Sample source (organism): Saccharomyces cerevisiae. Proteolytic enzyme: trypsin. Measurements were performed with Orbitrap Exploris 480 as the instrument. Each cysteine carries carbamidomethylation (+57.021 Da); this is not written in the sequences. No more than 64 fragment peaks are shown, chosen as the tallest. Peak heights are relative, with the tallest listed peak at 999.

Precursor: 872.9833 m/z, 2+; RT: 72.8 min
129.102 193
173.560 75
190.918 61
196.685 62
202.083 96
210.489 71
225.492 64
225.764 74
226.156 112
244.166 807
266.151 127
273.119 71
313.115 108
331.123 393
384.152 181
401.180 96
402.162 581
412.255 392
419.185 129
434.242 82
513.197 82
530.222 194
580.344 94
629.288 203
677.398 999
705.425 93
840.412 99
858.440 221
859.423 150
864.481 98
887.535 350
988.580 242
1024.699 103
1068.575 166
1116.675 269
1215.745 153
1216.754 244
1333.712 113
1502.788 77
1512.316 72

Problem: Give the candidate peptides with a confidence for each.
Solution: [+42.0106]-SSNAQVKTPLPPAPAPK
Certainty: 99%
Other contenders: none in contention

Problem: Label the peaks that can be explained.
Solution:
677.398	y7+
244.166	y2+
402.162	b4+
331.123	b3+
412.255	y4+
887.535	y9+
1116.675	y11+
988.580	y10+
858.440	b8+
629.288	b6+
530.222	b5+
129.102	y1-H2O+
384.152	b4-H2O+
1068.575	b10+
1215.745	y12+
266.151	internal PPA
1333.712	b13+
226.156	y2-H2O+
313.115	b3-H2O+
840.412	b8-H2O+
202.083	internal SN
401.180	internal SNAQ
580.344	y6+
513.197	b5-NH3+
434.242	internal PPAPA
273.119	internal SNA

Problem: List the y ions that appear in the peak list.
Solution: y2, y4, y6, y7, y9, y10, y11 and y12.

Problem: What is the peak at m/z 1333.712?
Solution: m/z 1333.712 is due to b13+, that is, the first 13 residues (SSNAQVKTPLPPA), charge 1+.

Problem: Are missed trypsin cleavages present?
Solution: The sequence shows 1: after K7.

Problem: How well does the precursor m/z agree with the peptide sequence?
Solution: Calculated m/z 872.9832 implies an error of +0.1 ppm.